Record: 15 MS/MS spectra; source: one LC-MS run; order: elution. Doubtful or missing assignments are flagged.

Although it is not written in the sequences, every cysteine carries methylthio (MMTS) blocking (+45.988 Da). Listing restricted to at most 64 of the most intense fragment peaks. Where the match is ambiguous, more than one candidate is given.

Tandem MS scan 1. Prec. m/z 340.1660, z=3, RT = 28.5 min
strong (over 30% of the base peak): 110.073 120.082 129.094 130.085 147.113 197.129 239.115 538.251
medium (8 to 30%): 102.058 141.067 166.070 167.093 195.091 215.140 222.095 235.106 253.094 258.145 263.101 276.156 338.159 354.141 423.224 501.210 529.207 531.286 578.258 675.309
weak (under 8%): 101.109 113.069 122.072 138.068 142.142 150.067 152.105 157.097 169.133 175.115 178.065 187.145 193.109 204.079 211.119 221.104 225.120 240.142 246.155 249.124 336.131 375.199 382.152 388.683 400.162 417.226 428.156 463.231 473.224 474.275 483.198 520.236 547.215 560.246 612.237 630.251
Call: ELTHDFEK (99%)
Mods: none
Formula: C45H67N11O16
Precursor mass error: -0.5 ppm
Explained intensity: 44%
Bond coverage: 6 of 7
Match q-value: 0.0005
Observed mass: 1017.476 Da
Order not shown by the fragments: E1-L2
Ion assignments: 101.109 -> imm(K); 110.073 -> imm(H); 120.082 -> imm(F); 130.085 -> y1-NH3; 147.113 -> y1; 215.140 -> a2; 258.145 -> y2-H2O; 276.156 -> y2; 336.131 -> internal-THD-H2O; 338.159 -> y5++; 354.141 -> internal-THD; 388.683 -> y6++; 400.162 -> internal-HDF; 423.224 -> y3; 463.231 -> b4-H2O; 501.210 -> internal-THDF; 520.236 -> y4-H2O; 529.207 -> internal-HDFE; 538.251 -> y4; 578.258 -> b5-H2O; 675.309 -> y5

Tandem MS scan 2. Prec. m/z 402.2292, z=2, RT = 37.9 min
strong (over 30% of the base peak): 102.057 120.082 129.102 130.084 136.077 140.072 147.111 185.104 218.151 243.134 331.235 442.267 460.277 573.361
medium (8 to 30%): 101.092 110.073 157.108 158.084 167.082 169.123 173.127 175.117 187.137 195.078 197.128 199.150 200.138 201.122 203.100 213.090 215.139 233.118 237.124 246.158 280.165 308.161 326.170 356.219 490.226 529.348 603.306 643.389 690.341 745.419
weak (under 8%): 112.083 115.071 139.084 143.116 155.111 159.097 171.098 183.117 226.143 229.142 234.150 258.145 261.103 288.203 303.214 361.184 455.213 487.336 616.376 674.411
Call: ETLELAK (99%)
Mods: none
Formula: C35H62N8O13
Precursor mass error: +0.3 ppm
Explained intensity: 47%
Bond coverage: 6 of 6
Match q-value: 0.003
Observed mass: 802.444 Da
Order not shown by the fragments: none
Ion assignments: 102.057 -> a1; 129.102 -> y1-H2O; 130.084 -> y1-NH3; 147.111 -> y1; 200.138 -> y2-H2O; 201.122 -> y2-NH3; 203.100 -> a2; 213.090 -> b2-H2O; 218.151 -> y2; 326.170 -> b3-H2O; 331.235 -> y3; 356.219 -> internal-LEL; 442.267 -> y4-H2O; 455.213 -> b4-H2O; 460.277 -> y4; 573.361 -> y5; 674.411 -> y6

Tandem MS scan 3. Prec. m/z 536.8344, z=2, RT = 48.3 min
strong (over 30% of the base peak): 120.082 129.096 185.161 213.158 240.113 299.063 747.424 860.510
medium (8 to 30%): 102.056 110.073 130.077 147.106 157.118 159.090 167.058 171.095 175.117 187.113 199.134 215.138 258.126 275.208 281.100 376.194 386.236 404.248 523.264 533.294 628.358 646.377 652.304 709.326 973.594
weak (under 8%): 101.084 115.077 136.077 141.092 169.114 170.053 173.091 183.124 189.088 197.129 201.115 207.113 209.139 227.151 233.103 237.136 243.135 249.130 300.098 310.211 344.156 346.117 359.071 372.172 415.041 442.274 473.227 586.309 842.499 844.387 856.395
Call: VLLTLEEKK (99%)
Mods: none
Formula: C49H89N11O15
Precursor mass error: +0.3 ppm
Explained intensity: 24%
Bond coverage: 7 of 8
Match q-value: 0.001
Observed mass: 1071.654 Da
Order not shown by the fragments: none
Ion assignments: 102.056 -> imm(E); 213.158 -> b2; 275.208 -> y2; 386.236 -> y3-H2O; 404.248 -> y3; 473.227 -> internal-TLEE; 533.294 -> y4; 646.377 -> y5; 747.424 -> y6; 842.499 -> y7-H2O; 860.510 -> y7; 973.594 -> y8

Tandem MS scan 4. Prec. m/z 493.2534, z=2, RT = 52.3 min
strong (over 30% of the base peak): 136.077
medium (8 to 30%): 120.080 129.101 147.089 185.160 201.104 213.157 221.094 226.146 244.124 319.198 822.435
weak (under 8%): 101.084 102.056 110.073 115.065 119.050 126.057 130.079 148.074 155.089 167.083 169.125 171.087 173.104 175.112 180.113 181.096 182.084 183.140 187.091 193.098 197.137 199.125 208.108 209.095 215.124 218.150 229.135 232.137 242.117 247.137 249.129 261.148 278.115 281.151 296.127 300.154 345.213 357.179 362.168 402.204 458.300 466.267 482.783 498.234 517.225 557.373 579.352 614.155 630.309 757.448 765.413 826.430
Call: YGGELFTAK (99%)
Mods: none
Formula: C46H68N10O14
Precursor mass error: +0.6 ppm
Explained intensity: 50%
Bond coverage: 7 of 8
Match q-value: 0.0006
Observed mass: 984.492 Da
Order not shown by the fragments: A8-K9
Ion assignments: 102.056 -> imm(E); 120.080 -> imm(F); 129.101 -> y1-H2O; 136.077 -> imm(Y); 193.098 -> a2; 218.150 -> y2; 221.094 -> b2; 278.115 -> b3; 300.154 -> internal-GEL; 319.198 -> y3; 357.179 -> internal-GGEL; 466.267 -> y4; 579.352 -> y5; 765.413 -> y7; 822.435 -> y8

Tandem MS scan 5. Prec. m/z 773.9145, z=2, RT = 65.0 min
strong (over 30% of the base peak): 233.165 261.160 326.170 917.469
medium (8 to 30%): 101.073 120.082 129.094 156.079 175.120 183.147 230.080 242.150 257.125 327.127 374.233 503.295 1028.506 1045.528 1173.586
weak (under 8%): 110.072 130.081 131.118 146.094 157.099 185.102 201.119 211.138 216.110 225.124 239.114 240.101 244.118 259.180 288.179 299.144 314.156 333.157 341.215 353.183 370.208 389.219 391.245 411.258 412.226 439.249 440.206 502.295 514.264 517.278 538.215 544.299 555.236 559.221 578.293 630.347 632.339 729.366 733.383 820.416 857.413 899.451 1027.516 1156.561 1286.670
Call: IFLQQPSTESQLR (99%)
Mods: none
Formula: C68H111N19O22
Precursor mass error: -0.4 ppm
Explained intensity: 56%
Bond coverage: 9 of 12
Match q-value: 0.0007
Observed mass: 1545.814 Da
Order not shown by the fragments: I1-F2, S10-L12
Ion assignments: 120.082 -> imm(F); 175.120 -> y1; 233.165 -> a2; 242.150 -> internal-LQ; 257.125 -> internal-QQ; 261.160 -> b2; 370.208 -> internal-LQQ; 389.219 -> internal-FLQ; 503.295 -> y4; 514.264 -> y9-H2O++; 517.278 -> internal-FLQQ; 578.293 -> y10-H2O++; 632.339 -> y5; 733.383 -> y6; 820.416 -> y7; 899.451 -> y8-H2O; 917.469 -> y8; 1027.516 -> b9-NH3; 1028.506 -> y9-NH3; 1045.528 -> y9; 1156.561 -> y10-NH3; 1173.586 -> y10; 1286.670 -> y11

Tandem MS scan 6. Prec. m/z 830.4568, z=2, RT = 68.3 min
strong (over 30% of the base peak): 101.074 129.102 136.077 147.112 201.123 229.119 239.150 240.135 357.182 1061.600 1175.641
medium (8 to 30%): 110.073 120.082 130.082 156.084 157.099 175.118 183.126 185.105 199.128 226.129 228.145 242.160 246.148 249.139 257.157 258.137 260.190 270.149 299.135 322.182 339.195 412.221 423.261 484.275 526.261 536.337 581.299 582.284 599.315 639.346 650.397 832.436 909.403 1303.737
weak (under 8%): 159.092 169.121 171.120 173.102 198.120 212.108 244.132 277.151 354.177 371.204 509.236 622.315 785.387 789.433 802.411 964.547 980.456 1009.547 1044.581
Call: DIQKNPSNLNLYLK (99%)
Mods: none
Formula: C74H122N20O23
Precursor mass error: -0.1 ppm
Explained intensity: 50%
Bond coverage: 7 of 13
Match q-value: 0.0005
Source protein: STI1 domain-containing protein (KY290_035441, A0ABQ7U7W9)
Residues: 164-177
Observed mass: 1658.899 Da
Order not shown by the fragments: D1-I2, S7-L11, Y12-L13
Ion assignments: 129.102 -> y1-H2O; 136.077 -> imm(Y); 147.112 -> y1; 201.123 -> a2; 229.119 -> b2; 299.135 -> internal-NPS; 357.182 -> b3; 371.204 -> internal-QKN; 412.221 -> internal-PSNL; 423.261 -> y3; 526.261 -> internal-PSNLN; 581.299 -> b5-H2O; 582.284 -> b5-NH3; 599.315 -> b5; 639.346 -> internal-PSNLNL; 964.547 -> y8; 1044.581 -> y9-NH3; 1061.600 -> y9; 1175.641 -> y10; 1303.737 -> y11

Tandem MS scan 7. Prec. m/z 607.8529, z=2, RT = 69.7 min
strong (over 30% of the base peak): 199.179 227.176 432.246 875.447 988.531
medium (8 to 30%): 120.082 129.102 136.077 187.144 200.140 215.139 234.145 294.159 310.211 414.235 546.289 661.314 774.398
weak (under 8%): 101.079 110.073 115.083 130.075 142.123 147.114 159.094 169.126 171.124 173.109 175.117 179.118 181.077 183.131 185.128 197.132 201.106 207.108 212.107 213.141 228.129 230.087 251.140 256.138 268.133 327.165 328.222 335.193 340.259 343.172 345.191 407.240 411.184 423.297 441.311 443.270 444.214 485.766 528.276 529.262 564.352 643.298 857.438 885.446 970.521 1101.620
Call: ILLTIDNPTSK (99%)
Mods: none
Formula: C54H95N13O18
Precursor mass error: -0.5 ppm
Explained intensity: 76%
Bond coverage: 10 of 10
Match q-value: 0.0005
Observed mass: 1213.691 Da
Order not shown by the fragments: none
Ion assignments: 129.102 -> y1-H2O; 147.114 -> y1; 187.144 -> internal-LT-CO; 199.179 -> a2; 215.139 -> internal-LT; 227.176 -> b2; 234.145 -> y2; 310.211 -> internal-LLT-H2O; 328.222 -> internal-LLT; 335.193 -> y3; 340.259 -> b3; 414.235 -> y4-H2O; 423.297 -> b4-H2O; 432.246 -> y4; 441.311 -> b4; 485.766 -> y9-H2O++; 528.276 -> y5-H2O; 529.262 -> y5-NH3; 546.289 -> y5; 661.314 -> y6; 774.398 -> y7; 857.438 -> y8-H2O; 875.447 -> y8; 970.521 -> y9-H2O; 988.531 -> y9; 1101.620 -> y10

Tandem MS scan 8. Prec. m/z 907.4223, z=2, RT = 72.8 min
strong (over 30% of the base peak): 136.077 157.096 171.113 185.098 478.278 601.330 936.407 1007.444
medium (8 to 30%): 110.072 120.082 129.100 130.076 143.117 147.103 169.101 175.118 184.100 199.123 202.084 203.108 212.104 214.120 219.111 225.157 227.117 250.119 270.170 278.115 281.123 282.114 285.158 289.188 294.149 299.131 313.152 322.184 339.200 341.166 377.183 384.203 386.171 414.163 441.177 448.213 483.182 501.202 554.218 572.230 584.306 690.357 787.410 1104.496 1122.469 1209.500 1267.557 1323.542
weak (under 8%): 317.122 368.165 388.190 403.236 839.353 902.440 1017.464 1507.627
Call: VAVNYYSDDWPTNAAK (99%)
Mods: none
Formula: C82H116N20O27
Precursor mass error: -1.0 ppm
Explained intensity: 30%
Bond coverage: 9 of 15
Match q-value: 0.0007
Observed mass: 1812.830 Da
Order not shown by the fragments: V1-A2, V3-Y5, P11-T12, A14-K16
Ion assignments: 136.077 -> imm(Y); 143.117 -> a2; 171.113 -> b2; 285.158 -> internal-AVN; 289.188 -> y3; 313.152 -> internal-PTN; 377.183 -> internal-VNY; 403.236 -> y4; 414.163 -> internal-YYS; 441.177 -> internal-NYY; 584.306 -> y6-NH3; 601.330 -> y6; 787.410 -> y7; 902.440 -> y8; 1017.464 -> y9; 1104.496 -> y10; 1267.557 -> y11

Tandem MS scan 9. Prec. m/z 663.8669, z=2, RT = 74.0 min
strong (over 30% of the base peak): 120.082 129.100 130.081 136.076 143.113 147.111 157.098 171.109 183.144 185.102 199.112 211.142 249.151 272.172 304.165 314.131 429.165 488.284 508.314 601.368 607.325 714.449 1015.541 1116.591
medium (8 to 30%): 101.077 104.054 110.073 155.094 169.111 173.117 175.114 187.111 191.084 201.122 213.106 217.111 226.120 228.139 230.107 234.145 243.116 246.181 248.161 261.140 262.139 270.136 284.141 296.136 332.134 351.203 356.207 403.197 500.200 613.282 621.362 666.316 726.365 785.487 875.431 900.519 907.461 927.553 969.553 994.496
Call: LPTDDALLNQVK (99%)
Mods: none
Formula: C58H99N15O20
Precursor mass error: +0.1 ppm
Explained intensity: 27%
Bond coverage: 10 of 11
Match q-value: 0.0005
Source protein: Eukaryotic translation initiation factor 5A-1/2 (EIF5A1, P56333)
Residues: 117-128
Observed mass: 1325.719 Da
Order not shown by the fragments: N9-Q10
Ion assignments: 147.111 -> y1; 211.142 -> b2; 246.181 -> y2; 488.284 -> y4; 500.200 -> internal-PTDDA; 601.368 -> y5; 607.325 -> y11++; 613.282 -> b6; 714.449 -> y6; 726.365 -> b7; 785.487 -> y7; 900.519 -> y8; 1015.541 -> y9; 1116.591 -> y10

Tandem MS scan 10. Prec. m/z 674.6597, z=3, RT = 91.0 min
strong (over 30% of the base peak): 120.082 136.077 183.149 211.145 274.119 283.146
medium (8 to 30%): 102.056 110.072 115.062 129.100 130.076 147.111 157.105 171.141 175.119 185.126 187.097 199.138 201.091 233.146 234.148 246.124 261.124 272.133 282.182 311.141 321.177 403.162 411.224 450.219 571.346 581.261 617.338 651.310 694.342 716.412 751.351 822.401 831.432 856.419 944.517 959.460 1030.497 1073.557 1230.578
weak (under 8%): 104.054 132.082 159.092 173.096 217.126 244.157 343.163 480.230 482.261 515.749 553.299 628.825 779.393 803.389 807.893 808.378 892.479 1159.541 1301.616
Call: YFPLAEAAEAHQLMESSK (99%)
Mods: none
Formula: C90H136N22O29S
Precursor mass error: +0.4 ppm
Explained intensity: 60%
Bond coverage: 14 of 17
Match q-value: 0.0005
Source protein: NADPH quinone oxidoreductase (LOC102583953, M1C1K7)
Residues: 299-316
Observed mass: 2020.957 Da
Order not shown by the fragments: Y1-F2, A5-E6
Ion assignments: 102.056 -> imm(E); 104.054 -> imm(M); 110.072 -> imm(H); 120.082 -> imm(F); 136.077 -> imm(Y); 147.111 -> y1; 183.149 -> internal-PL-CO; 185.126 -> internal-LA; 211.145 -> internal-PL; 282.182 -> internal-PLA; 283.146 -> a2; 311.141 -> b2; 321.177 -> y3; 343.163 -> internal-AEAA; 411.224 -> internal-PLAE; 450.219 -> y4; 480.230 -> y8++; 482.261 -> internal-PLAEA; 515.749 -> y9++; 553.299 -> internal-PLAEAA; 581.261 -> y5; 651.310 -> y12++; 694.342 -> y6; 751.351 -> y14++; 807.893 -> y15++; 822.401 -> y7; 856.419 -> y16++; 959.460 -> y8; 1030.497 -> y9; 1159.541 -> y10; 1230.578 -> y11; 1301.616 -> y12

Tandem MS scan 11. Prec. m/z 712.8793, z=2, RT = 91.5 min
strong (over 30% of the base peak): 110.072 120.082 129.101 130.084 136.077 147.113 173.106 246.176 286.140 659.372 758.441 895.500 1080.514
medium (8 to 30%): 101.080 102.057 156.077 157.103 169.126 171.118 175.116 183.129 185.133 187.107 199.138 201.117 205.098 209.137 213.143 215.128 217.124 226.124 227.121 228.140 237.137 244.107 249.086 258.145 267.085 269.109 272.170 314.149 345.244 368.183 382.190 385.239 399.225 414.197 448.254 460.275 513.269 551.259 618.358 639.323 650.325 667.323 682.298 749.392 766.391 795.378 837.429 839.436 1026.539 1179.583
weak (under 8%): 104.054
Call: DGLLMHVAQDVVK (99%)
Mods: none
Formula: C62H105N17O19S
Precursor mass error: -3.7 ppm
Explained intensity: 52%
Bond coverage: 10 of 12
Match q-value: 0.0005
Observed mass: 1423.744 Da
Order not shown by the fragments: D1-L3
Ion assignments: 104.054 -> imm(M); 110.072 -> imm(H); 129.101 -> y1-H2O; 130.084 -> y1-NH3; 147.113 -> y1; 237.137 -> internal-HV; 258.145 -> a3; 269.109 -> internal-MH; 286.140 -> b3; 382.190 -> internal-LMH; 399.225 -> b4; 414.197 -> internal-VAQD; 448.254 -> y8++; 460.275 -> y4; 659.372 -> y6; 667.323 -> b6; 758.441 -> y7; 766.391 -> b7; 837.429 -> b8; 895.500 -> y8; 1026.539 -> y9; 1080.514 -> b10; 1179.583 -> b11

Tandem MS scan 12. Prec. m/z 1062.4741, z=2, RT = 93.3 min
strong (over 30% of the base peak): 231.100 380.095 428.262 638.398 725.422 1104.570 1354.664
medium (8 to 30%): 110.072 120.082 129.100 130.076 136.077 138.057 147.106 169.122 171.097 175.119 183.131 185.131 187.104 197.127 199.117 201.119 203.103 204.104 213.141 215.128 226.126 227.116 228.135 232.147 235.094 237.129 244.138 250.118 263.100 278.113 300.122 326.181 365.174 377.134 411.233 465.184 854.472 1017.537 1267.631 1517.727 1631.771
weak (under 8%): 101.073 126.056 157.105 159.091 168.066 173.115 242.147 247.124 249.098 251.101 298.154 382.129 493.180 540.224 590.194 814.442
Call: TECINYSYSYESPLPVGR (99%)
Mods: only the fixed ones
Formula: C93H138N22O31S2
Precursor mass error: -0.2 ppm
Explained intensity: 56%
Bond coverage: 12 of 17
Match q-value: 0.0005
Observed mass: 2122.934 Da
Order not shown by the fragments: T1-E2, E11-S12, P13-L14, P15-G17
Ion assignments: 136.077 -> imm(Y); 175.119 -> y1; 197.127 -> internal-PV; 203.103 -> a2; 204.104 -> a2 13C; 228.135 -> internal-IN; 231.100 -> b2; 250.118 -> internal-NY-CO; 251.101 -> internal-YS; 278.113 -> internal-NY; 377.134 -> internal-CIN; 380.095 -> b3; 411.233 -> y4-NH3; 428.262 -> y4; 465.184 -> a4; 493.180 -> b4; 590.194 -> b5-NH3; 638.398 -> y6; 854.472 -> y8; 1017.537 -> y9; 1104.570 -> y10; 1267.631 -> y11; 1354.664 -> y12; 1517.727 -> y13; 1631.771 -> y14

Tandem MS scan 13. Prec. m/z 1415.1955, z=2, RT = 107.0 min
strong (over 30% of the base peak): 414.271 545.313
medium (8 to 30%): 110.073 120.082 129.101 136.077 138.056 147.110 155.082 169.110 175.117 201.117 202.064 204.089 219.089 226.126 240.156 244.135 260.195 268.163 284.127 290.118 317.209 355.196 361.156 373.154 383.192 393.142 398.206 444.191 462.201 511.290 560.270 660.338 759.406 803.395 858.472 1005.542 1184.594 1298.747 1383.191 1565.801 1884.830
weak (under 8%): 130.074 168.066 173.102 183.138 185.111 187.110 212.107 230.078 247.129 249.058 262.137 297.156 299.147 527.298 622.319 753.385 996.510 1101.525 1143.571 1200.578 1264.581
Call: AM(ox)AATPADVKEYPNSYVFVVDMPGLK (90%)
Mods: oxidation on M2
Formula: C128H197N29O39S2
Precursor mass error: -0.0 ppm
Explained intensity: 53%
Bond coverage: 12 of 25
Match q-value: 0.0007
Observed mass: 2828.376 Da
Order not shown by the fragments: A1-A3, P6-E11, P13-V17, P23-G24, L25-K26
Ion assignments: 120.082 -> imm(F); 129.101 -> y1-H2O; 136.077 -> imm(Y); 155.082 -> b2-CH4SO; 260.195 -> y2; 268.163 -> internal-PGL; 290.118 -> b3; 297.156 -> b4-CH4SO; 361.156 -> b4; 383.192 -> internal-PADV; 398.206 -> b5-CH4SO; 414.271 -> y4; 444.191 -> b5-H2O; 462.201 -> b5; 511.290 -> internal-PADVK; 545.313 -> y5; 660.338 -> y6; 759.406 -> y7; 858.472 -> y8; 1005.542 -> y9; 1101.525 -> b11; 1184.594 -> y21++; 1264.581 -> b12; 1383.191 -> precursor-CH4SO++; 1565.801 -> y14

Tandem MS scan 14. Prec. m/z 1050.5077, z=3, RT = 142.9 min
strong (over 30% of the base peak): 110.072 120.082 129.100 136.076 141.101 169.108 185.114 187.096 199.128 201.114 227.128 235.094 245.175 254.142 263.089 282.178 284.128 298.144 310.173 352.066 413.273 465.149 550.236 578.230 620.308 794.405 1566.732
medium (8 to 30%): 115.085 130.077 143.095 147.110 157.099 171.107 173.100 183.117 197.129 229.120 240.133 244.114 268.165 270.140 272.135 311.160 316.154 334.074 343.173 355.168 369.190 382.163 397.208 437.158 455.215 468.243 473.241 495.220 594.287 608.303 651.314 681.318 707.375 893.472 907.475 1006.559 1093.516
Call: ICSDILSVIDEHLVPSSTTGESTVFYYK (90%)
Mods: only the fixed ones
Formula: C140H217N31O47S2
Precursor mass error: +0.9 ppm
Explained intensity: 33%
Bond coverage: 8 of 27
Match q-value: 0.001
Source protein: 14-3-3 domain-containing protein (KY290_022346, A0ABQ7V458)
Residues: 97-124
Observed mass: 3148.501 Da
Order not shown by the fragments: I1-C2, S3-D4, L6-V14, P15-T19, G20-V24, Y27-K28
Ion assignments: 110.072 -> imm(H); 120.082 -> imm(F); 136.076 -> imm(Y); 235.094 -> a2; 263.089 -> b2; 310.173 -> y2; 352.066 -> internal-CSD; 413.273 -> internal-ILSV; 465.149 -> b4; 473.241 -> y3; 495.220 -> internal-IDEH; 550.236 -> a5; 578.230 -> b5; 620.308 -> y4; 1093.516 -> y9; 1566.732 -> y14

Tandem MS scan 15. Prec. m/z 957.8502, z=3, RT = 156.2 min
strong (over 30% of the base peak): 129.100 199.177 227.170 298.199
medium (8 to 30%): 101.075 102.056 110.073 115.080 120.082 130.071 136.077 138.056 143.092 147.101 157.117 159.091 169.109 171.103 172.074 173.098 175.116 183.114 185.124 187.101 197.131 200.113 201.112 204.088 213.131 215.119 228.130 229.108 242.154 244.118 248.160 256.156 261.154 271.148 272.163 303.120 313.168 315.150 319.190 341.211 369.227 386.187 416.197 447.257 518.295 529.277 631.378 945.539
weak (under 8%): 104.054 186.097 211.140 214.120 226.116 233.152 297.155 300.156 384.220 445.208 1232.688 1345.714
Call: LIAAQDSLVEAAKEEASSLSNIIAQATK (60%); else anything else (40%)
Observed mass: 2870.529 Da
Ion assignments: 102.056 -> imm(E); 248.160 -> y2; 447.257 -> y4; 518.295 -> y5; 631.378 -> y6; 945.539 -> y9; 1232.688 -> y12

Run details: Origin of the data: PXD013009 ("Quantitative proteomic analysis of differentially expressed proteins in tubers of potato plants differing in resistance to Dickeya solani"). In terms of species, the sample is from Solanum tuberosum. The study compares tuber proteomes of potato cultivars and diploid Solanum hybrid clones that are highly resistant or susceptible to the soft-rot bacterium Dickeya solani. Tubers were wounded and inoculated with bacteria, mock-inoculated with water, or left intact, and sampled 8 hours later for label-free proteomics. Experimental condition: material: tuber tissue. The peptides come from proteins digested with trypsin. These spectra were measured on Q Exactive.